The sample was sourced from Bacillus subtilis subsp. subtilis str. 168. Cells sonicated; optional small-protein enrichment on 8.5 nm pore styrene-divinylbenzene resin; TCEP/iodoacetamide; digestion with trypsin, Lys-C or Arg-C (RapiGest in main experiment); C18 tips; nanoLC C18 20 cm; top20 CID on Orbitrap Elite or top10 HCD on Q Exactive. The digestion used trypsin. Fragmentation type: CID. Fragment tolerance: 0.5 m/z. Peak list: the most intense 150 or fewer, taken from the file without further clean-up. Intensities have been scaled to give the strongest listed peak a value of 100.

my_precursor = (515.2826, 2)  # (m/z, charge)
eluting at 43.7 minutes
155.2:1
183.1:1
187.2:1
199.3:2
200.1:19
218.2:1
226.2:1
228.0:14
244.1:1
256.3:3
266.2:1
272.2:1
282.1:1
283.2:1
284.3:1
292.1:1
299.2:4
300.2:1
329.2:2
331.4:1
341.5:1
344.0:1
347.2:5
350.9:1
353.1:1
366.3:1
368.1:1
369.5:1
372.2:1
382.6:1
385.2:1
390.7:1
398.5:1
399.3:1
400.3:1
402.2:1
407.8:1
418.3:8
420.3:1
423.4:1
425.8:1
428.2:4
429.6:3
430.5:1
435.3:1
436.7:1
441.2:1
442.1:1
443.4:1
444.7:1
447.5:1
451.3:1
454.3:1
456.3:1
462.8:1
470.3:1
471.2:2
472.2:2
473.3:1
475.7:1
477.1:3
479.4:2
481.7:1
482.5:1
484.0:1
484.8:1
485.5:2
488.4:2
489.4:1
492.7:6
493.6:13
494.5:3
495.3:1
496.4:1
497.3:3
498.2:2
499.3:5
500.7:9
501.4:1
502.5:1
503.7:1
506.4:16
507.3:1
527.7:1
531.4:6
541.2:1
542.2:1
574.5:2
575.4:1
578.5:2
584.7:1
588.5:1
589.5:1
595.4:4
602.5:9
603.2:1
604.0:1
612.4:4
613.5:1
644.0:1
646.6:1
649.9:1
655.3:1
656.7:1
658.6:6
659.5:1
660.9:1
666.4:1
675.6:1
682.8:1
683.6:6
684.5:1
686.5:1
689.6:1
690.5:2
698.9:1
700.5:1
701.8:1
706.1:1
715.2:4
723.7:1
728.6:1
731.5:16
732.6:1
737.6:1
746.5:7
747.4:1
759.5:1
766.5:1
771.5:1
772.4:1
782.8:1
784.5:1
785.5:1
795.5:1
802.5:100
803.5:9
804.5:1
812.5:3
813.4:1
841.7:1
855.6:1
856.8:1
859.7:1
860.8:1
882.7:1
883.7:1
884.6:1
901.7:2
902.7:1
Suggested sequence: [Carbamidomethyl]-AVAEALAEAK - moderate
Marked peaks:
347.2 y3 +EAK
418.3 y4 +A
531.4 y5 +L
602.5 y6 +A
731.5 y7 +E
802.5 y8 +A
901.7 y9 +V
228.0 b2 +[Carbamidomethyl]-AV
299.2 b3 +A
428.2 b4 +E
499.3 b5 +A
612.4 b6 +L
812.5 b8 +AE
200.1 a2 or y2-H2O
506.4 prec-H2O 2+
613.5 b6 isotope
732.6 y7 isotope
803.5 y8 isotope
813.4 b8 isotope
902.7 y9 isotope